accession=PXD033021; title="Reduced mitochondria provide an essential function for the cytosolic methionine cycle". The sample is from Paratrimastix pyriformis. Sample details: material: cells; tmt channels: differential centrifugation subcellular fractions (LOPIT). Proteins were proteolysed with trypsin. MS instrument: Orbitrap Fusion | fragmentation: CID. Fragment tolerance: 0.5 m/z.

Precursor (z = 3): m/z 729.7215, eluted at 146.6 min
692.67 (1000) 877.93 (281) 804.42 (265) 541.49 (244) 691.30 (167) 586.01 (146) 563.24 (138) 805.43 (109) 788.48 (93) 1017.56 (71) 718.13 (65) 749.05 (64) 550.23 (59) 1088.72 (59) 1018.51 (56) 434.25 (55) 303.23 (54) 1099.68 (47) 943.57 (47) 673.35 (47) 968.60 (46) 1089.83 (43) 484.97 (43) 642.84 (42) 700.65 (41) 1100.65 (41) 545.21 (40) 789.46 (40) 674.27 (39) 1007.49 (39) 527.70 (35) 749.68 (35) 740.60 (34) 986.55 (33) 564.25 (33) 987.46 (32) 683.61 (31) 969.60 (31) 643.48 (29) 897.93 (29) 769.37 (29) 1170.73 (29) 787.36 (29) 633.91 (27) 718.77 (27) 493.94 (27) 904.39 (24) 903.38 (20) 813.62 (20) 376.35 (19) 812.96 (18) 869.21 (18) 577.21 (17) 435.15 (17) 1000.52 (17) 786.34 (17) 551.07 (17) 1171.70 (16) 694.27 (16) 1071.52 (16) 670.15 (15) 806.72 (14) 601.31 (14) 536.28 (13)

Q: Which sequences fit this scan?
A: (+229.16)-ALMQDPTIANVLQEMQR 0.99

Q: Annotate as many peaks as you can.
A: 303.23: y2, 434.25: y3, 563.24: y4, 691.30: y5, 804.42: y6, 1017.56: y8, 1088.72: y9, 700.65: y12(2+), 788.48: b5, 986.55: b7, 1099.68: b8, 1170.73: b9, 586.01: b9(2+), 692.67: b11(2+), 877.93: b14(2+), 968.60: b7-H2O, 541.49: b8-H2O(2+), 633.91: b10-H2O(2+), 435.15: y3 M+1, 564.25: y4 M+1, 789.46: b5 M+1, 805.43: y6 M+1, 1018.51: y8 M+1, 1089.83: y9 M+1, 1100.65: b8 M+1, 1171.70: b9 M+1

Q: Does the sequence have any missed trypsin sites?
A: No site was missed.

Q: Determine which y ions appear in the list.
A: y2, y3, y4, y5, y6, y8, y9 and y12.